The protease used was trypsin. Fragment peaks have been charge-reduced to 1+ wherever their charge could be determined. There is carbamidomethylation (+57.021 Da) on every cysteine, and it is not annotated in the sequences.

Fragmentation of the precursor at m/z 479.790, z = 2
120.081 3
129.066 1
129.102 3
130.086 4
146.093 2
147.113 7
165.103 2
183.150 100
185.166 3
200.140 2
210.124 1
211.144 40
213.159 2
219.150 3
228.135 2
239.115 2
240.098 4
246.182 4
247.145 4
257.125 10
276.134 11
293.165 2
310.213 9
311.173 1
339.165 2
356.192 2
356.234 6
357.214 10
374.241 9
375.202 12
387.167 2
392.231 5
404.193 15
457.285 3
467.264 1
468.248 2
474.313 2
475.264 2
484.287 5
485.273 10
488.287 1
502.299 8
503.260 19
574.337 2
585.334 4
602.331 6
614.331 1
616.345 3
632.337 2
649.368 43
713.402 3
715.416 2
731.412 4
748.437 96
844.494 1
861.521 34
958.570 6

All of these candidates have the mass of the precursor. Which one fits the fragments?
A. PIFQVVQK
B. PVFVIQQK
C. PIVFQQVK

Choice C (PIVFQQVK). Matching the b and y ions to the spectrum gives 6 for A, 2 for B and 12 for C.

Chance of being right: 0.99
Fragment assignments: 120.081 -> imm. F; 129.102 -> y1-H2O; 130.086 -> y1-NH3; 147.113 -> y1; 183.150 -> a2; 185.166 -> int. IV-CO; 200.140 -> int. QV-CO; 211.144 -> b2; 213.159 -> int. IV; 219.150 -> int. VF-CO; 228.135 -> int. QV; 246.182 -> y2; 247.145 -> int. VF; 257.125 -> int. QQ; 276.134 -> int. FQ; 310.213 -> b3; 356.192 -> int. QQV; 357.214 -> y3-NH3; 374.241 -> y3; 375.202 -> int. VFQ; 404.193 -> int. FQQ; 457.285 -> b4; 484.287 -> y4-H2O; 485.273 -> y4-NH3; 488.287 -> int. IVFQ; 502.299 -> y4; 503.260 -> int. VFQQ; 585.334 -> b5; 632.337 -> y5-NH3; 649.368 -> y5; 713.402 -> b6; 731.412 -> y6-NH3; 748.437 -> y6; 844.494 -> y7-NH3; 861.521 -> y7; 958.570 -> precursor